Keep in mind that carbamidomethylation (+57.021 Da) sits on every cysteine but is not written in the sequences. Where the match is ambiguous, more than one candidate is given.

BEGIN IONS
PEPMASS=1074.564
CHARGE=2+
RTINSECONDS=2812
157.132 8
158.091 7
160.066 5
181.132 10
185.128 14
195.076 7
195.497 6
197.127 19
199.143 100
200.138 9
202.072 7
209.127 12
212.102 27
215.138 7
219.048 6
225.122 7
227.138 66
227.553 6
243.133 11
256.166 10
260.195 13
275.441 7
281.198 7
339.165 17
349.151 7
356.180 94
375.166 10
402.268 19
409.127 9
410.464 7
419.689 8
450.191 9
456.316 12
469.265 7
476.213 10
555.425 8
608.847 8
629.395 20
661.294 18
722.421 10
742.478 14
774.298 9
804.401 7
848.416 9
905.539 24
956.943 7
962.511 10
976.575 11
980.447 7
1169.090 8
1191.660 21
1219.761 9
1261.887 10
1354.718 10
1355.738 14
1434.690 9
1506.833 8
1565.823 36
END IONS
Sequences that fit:
* [Acetyl]-AIEINPNYTNAYLNLAALK - very likely, 85%
Formula: C98H154N24O30
Bond coverage: 12 of 18
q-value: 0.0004
Protein: Tetratricopeptide TPR_2 repeat protein (Fjoh_2585, A5FGQ1)
Protein positions: 325-343
Taxon: Flavobacterium johnsoniae
Labelled peaks: 157.132 = int. LA-CO; 185.128 = int. LA; 199.143 = a(2); 209.127 = b(2)-H2O; 212.102 = int. NP; 215.138 = int. IE-CO; 225.122 = int. IE-H2O; 227.138 = b(2); 243.133 = int. IE; 256.166 = int. LAA; 260.195 = y(2); 349.151 = int. NAY; 356.180 = b(3); 375.166 = int. PNY; 402.268 = y(4); 469.265 = b(4); 476.213 = int. PNYT; 629.395 = y(6); 661.294 = int. PNYTNA; 742.478 = y(7); 905.539 = y(8); 976.575 = y(9); 1191.660 = y(11); 1354.718 = y(12); 1565.823 = y(14)

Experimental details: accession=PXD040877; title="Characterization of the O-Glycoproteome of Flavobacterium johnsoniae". This one is from Flavobacterium johnsoniae UW101. Sample details: strain: UW101; material: soluble fraction; extract: SDS-PAGE gel bands, trypsin digest. Protease for the digest: trypsin. Analysis was carried out on Orbitrap Fusion Lumos.